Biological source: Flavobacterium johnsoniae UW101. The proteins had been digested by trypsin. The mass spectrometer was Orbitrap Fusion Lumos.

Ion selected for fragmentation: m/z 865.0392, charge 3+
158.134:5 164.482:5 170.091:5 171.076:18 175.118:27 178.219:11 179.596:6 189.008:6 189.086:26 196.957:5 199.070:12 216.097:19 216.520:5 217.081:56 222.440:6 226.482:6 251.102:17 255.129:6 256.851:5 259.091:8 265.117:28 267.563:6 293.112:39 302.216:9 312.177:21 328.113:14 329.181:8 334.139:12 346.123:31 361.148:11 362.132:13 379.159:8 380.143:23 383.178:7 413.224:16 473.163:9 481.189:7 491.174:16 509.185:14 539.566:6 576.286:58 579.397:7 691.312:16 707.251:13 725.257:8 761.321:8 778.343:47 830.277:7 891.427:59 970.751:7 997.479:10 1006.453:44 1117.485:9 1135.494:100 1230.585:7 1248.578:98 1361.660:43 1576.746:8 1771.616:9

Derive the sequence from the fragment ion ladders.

Given a precursor m/z of 865.0392 and a charge of 3+, the neutral mass equals 2592.096 Da.

y series | from C-terminus | start H2O + H+ (19.018):
y1 175.118: +156.100 = R
y2 312.177: +137.059 = H
y3 413.224: +101.047 = T
y4 576.286: +163.062 = Y
y5 691.312: +115.026 = D
y6 778.343: +87.031 = S
y7 891.427: +113.084 = L/I
y8 1006.453: +115.026 = D
y9 1135.494: +129.041 = E
y10 1248.578: +113.084 = L/I
y11 1361.660: +113.082 = L/I
y13 1576.746: +215.086 = perhaps N + T, or Q + S (order unknown)
From the last y ion to the intact peptide (MH+): 1016.36 = an unassigned stretch

b series (read from the N-terminus; start 1.007, a proton):
b2 217.081: +216.074 = perhaps D + T, or E + S (order unknown)
b3 380.143: +163.062 = Y
b4 509.185: +129.042 = E
b6 725.257: +216.072 = perhaps D + T, or E + S (order unknown)

Between the cleavages of b 725.257 and y 1576.746, by the precursor mass: 292.11 = perhaps E + Y (order unknown)

Sequence with mass gaps: {216.074}YE{216.072}{292.11}{215.086}LLEDLSDYTHR. L is written for L/I.

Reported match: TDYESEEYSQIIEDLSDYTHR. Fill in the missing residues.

The gap of 216.074 is TD, calculated 216.075.
The gap of 216.072 is SE, calculated 216.075.
The gap of 292.11 is EY, calculated 292.106.
The gap of 215.086 is SQ, calculated 215.091.
Calculated mass 2592.114 Da; observed 2592.096 Da.

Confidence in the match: very strong
Peak annotations: y1 at 175.118; a2 at 189.086; b2-H2O at 199.070; int. SQ at 216.097; b2 at 217.081; int. YS at 251.102; int. EE at 259.091; int. YT at 265.117; int. YE at 293.112; y2 at 312.177; int. ESE-H2O at 328.113; int. SQI at 329.181; int. ESE at 346.123; int. YSQ-H2O at 361.148; b3-H2O at 362.132; int. YSQ at 379.159; b3 at 380.143; y3 at 413.224; a4 at 481.189; b4-H2O at 491.174; b4 at 509.185; y4 at 576.286; y5 at 691.312; b6-H2O at 707.251; b6 at 725.257; y6-NH3 at 761.321; y6 at 778.343; y7 at 891.427; y8 at 1006.453; y9-H2O at 1117.485; y9 at 1135.494; y10 at 1248.578; y11 at 1361.660; y13 at 1576.746